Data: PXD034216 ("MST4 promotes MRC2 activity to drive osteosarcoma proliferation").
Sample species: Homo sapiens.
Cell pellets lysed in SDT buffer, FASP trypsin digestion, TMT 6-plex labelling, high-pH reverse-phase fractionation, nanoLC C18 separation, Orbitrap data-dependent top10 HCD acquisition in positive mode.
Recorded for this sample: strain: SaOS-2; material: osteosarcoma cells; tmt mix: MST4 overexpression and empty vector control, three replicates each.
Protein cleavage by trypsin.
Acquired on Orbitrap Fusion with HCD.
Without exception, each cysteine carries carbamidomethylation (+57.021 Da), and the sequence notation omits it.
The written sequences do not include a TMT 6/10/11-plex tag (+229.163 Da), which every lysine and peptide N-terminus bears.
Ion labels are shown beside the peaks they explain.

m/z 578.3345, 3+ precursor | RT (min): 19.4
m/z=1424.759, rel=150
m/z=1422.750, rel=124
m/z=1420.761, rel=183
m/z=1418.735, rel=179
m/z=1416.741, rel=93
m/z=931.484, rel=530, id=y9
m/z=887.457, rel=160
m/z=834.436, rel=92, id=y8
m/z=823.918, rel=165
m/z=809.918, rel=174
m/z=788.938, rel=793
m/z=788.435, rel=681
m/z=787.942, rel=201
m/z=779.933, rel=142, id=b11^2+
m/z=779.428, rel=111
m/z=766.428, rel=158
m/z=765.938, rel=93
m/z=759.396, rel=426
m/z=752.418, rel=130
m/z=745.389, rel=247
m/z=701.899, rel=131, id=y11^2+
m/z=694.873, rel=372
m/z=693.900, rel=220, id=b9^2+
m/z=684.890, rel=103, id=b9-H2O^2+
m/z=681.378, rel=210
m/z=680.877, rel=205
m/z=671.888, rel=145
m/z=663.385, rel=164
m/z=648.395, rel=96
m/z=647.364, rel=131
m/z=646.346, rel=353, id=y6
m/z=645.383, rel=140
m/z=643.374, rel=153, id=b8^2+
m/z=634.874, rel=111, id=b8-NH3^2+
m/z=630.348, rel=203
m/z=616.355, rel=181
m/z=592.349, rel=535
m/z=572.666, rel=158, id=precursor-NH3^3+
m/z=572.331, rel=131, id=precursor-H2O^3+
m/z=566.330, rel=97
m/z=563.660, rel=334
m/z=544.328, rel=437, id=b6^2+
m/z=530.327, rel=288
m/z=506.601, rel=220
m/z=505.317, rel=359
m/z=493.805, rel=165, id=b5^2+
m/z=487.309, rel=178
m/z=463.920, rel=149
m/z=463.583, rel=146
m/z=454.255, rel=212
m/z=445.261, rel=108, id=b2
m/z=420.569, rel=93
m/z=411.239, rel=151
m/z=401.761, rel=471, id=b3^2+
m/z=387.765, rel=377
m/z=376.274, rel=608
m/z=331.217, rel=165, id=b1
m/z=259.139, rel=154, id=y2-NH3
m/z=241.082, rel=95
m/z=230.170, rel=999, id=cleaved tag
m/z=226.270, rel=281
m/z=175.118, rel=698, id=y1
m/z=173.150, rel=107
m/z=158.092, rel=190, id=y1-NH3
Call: TNKPSTPTTATR
Estimated confidence: 99%
Runners-up: nothing close
Modifications: only the fixed ones | Calculated mass: 1731.9885 Da | Cleavages seen: 9 of 11 | Species: Homo sapiens | Stretches of unproven order: P7-T8, A10-T11